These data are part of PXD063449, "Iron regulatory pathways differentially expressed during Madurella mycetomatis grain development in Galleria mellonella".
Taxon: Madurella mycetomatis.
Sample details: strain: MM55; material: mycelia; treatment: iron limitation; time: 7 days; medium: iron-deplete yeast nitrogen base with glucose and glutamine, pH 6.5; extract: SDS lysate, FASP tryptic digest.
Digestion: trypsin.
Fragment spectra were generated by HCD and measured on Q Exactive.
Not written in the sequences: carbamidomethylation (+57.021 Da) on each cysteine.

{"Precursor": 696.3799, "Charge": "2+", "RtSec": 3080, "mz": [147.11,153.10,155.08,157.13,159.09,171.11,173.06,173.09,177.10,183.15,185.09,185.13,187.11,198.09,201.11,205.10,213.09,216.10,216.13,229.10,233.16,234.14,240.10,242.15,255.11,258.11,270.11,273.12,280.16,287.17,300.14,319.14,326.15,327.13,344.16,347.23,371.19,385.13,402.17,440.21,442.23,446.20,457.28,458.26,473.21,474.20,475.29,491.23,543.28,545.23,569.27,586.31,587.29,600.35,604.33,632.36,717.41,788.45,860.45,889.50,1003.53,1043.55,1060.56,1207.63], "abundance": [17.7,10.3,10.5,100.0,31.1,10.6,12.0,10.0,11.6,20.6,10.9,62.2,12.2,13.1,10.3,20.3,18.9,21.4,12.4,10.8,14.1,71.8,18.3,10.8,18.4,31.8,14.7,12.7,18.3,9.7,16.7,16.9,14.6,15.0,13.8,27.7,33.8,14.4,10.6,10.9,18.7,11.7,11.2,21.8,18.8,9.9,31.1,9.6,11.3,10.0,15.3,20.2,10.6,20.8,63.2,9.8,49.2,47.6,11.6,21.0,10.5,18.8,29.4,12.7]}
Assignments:
147.11,y1
234.14,y2
347.23,y3
475.29,y4
604.33,y5
717.41,y6
788.45,y7
889.50,y8
1060.56,y10
1207.63,y11
185.13,b2
216.13,y2-H2O
457.28,y4-H2O
458.26,y4-NH3
586.31,y5-H2O
1043.55,y10-NH3
157.13,a2
155.08,internal TA-H2O
173.09,internal TA
177.10,internal FG-CO
198.09,internal NT-H2O
205.10,internal FG
216.10,internal NT
240.10,internal EQ-H2O
242.15,internal QI
255.11,internal GNT-H2O
258.11,internal EQ
273.12,internal GNT
319.14,internal FGN
344.16,internal GNTA
371.19,internal IEQ
442.23,internal AIEQ
Best match: ALFGNTAIEQISK 99%
Calculated mass: 1390.7456 Da; Precursor error: -0.3 ppm; Cleavages seen: 10 of 12; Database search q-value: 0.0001; Neutral mass: 1390.745 Da; Order not fixed by the main ion series: A1-L2, G4-N5